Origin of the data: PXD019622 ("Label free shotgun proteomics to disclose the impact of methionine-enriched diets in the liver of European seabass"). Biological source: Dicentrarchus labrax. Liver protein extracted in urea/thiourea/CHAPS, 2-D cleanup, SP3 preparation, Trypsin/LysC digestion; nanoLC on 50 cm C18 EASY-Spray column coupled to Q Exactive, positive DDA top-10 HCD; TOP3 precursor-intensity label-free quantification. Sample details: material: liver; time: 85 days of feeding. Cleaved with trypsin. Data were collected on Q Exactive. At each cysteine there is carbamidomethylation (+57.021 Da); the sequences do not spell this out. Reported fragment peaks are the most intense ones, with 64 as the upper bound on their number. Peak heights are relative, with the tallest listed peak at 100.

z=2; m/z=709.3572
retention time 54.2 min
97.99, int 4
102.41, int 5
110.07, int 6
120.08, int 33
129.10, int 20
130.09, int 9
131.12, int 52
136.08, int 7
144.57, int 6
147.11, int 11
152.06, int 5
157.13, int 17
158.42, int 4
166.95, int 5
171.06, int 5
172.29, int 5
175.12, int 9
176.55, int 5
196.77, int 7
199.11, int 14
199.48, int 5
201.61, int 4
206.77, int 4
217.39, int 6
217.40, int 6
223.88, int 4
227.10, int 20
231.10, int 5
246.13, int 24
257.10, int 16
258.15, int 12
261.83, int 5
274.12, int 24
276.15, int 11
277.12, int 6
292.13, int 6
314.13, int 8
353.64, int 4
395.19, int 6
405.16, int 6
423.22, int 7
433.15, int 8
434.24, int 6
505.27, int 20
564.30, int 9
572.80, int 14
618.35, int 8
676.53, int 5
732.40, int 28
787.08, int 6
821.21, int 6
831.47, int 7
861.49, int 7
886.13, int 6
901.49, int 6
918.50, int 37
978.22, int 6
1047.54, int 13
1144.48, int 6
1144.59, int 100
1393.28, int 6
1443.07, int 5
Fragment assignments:
ion	m/z
y1	175.12
y4	434.24
y5	505.27
y6	618.35
y7	732.40
y8	831.47
y9	918.50
y10	1047.54
y11	1144.59
y11++	572.80
b2	274.12
a2	246.13
int PE-CO	199.11
int PE	227.10
int PES	314.13
Putative IDs: {"LCPESVNIATSAR": 0.99}
PTMs: only the fixed ones
Precursor error: -2.3 ppm
Share of listed intensity explained: 45%
Cleavages seen: 9 of 12
Protein match: RUN and FYVE domain-containing protein 1 (rufy1, A0A8C4HHS4)
Residues: 194-206
Species: Dicentrarchus labrax
Stretches of unproven order: L1-C2, T10-A12